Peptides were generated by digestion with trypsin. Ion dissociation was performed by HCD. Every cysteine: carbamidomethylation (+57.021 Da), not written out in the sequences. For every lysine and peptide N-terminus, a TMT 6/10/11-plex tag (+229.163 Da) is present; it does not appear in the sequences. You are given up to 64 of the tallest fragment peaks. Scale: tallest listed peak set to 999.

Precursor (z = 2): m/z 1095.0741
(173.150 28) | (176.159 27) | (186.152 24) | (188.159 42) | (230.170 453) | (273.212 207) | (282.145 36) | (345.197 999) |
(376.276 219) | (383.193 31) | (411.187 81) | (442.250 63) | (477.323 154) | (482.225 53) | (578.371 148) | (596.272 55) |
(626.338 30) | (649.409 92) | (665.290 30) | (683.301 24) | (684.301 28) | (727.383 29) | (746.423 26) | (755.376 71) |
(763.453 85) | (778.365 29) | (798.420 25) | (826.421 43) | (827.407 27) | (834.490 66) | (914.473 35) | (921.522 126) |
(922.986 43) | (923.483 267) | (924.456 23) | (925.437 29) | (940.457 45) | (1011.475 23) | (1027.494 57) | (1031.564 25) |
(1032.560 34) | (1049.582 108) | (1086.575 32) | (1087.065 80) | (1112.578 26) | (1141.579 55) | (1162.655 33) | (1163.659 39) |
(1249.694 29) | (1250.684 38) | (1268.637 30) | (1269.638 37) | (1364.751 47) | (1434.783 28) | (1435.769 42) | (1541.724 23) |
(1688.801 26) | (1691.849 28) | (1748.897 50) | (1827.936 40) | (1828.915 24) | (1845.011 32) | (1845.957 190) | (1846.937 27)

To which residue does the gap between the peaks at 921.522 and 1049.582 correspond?
gap=128.060; residue=glutamine (Q); residue mass=128.059

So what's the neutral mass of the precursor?
In daltons, 2188.134, from (m/z − 1.00728) × 2.

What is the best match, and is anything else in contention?
DPPSEANSIQSANATTK (prob. 99%)

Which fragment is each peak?
230.170 intact tag; 282.145 internal-PPS; 345.197 b1; 376.276 y1; 411.187 internal-PPSE; 442.250 b2; 477.323 y2; 482.225 internal-PPSEA; 578.371 y3; 596.272 internal-PPSEAN; 626.338 b4; 649.409 y4; 727.383 a5; 746.423 y5-NH3; 755.376 b5; 763.453 y5; 798.420 a6; 826.421 b6; 834.490 y6; 914.473 y16-NH3^2+; 921.522 y7; 922.986 y16^2+; 940.457 b7; 1027.494 b8; 1031.564 y8-H2O; 1032.560 y8-NH3; 1049.582 y8; 1086.575 prec-NH3^2+; 1162.655 y9; 1163.659 y9 13C; 1249.694 y10; 1268.637 b10; 1269.638 b10 13C; 1434.783 y12; 1827.936 y16-NH3

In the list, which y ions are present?
y1, y2, y3, y4, y5, y6, y7, y8, y9, y10, y12 and y16.